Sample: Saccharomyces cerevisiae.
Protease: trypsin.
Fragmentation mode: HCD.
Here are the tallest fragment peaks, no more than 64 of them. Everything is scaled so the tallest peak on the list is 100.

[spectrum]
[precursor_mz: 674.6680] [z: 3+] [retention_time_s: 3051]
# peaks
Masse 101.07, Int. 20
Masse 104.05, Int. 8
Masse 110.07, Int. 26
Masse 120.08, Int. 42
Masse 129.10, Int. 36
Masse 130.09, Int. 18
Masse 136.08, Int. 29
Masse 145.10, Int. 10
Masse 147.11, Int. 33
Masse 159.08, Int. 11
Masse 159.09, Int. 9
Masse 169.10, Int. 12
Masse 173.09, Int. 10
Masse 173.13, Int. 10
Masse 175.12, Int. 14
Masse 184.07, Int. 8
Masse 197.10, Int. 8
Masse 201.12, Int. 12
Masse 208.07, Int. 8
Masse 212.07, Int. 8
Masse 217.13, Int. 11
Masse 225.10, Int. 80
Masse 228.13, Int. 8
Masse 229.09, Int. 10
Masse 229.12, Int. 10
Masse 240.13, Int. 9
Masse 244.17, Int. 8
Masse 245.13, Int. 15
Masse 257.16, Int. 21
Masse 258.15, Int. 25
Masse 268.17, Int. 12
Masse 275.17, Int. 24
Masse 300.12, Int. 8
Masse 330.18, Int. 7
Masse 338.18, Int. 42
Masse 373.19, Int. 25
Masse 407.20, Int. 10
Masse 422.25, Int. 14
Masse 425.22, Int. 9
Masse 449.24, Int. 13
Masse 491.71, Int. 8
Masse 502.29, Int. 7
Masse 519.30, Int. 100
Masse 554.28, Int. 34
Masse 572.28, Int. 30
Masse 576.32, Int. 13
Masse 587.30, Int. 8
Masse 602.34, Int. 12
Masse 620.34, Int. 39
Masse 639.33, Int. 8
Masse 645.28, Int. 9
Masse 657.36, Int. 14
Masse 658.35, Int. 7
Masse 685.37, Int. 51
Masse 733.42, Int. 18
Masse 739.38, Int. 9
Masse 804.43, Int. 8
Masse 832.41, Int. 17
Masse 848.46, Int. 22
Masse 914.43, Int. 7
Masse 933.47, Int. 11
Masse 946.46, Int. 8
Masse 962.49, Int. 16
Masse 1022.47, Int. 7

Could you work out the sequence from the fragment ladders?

With m/z 674.6680 and charge 3+, the precursor has a neutral mass of 2020.982 Da.

The y-ion series, read from the C-terminus, with a start of 19.018 (water plus a proton):
y1 147.11: +128.09 = K
y2 275.17: +128.06 = Q
y3 422.25: +147.08 = F
y4 519.30: +97.05 = P
y5 620.34: +101.04 = T
y6 733.42: +113.08 = L/I
y7 848.46: +115.04 = D
y8 962.49: +114.03 = N
From the last y ion to the intact peptide (MH+): 1059.50 = a gap of unknown composition

b series, N-terminal end first, starting from the mass of a proton (1.007):
b2 225.10: +224.09 = a gap consistent with H + S
b3 338.18: +113.08 = L/I
b4 425.22: +87.04 = S
b5 572.28: +147.06 = F
b6 685.37: +113.09 = L/I
b7 832.41: +147.04 = M(+15.99)
b8 946.46: +114.05 = N

Joining the ladders at b 946.46 and y 962.49: 114.05 = N

The steps fix {224.09}LSFLM[+15.9949]NNNDLTPFQK, where a mass stands for residues that they leave open. Any L could be I.

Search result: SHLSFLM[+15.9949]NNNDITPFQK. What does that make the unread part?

224.09 Da is SH, whose residues add up to 224.091.
Peptide mass: 2020.968 Da (calculated).

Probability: 0.99
Peak annotations:
  147.11 y1
  275.17 y2
  422.25 y3
  519.30 y4
  620.34 y5
  733.42 y6
  848.46 y7
  962.49 y8
  225.10 b2
  338.18 b3
  425.22 b4
  572.28 b5
  685.37 b6
  832.41 b7
  946.46 b8
  645.28 b11^2
  129.10 y1-18
  130.09 y1-17
  257.16 y2-18
  258.15 y2-17
  602.34 y5-18
  407.20 b4-18
  554.28 b5-18
  197.10 a2
  173.13 internal LS-28
  201.12 internal LS
  217.13 internal PF-28
  229.09 internal NN
  229.12 internal DI
  245.13 internal PF
  373.19 internal PFQ
  101.07 immonium Q
  104.05 immonium M
  110.07 immonium H
  120.08 immonium F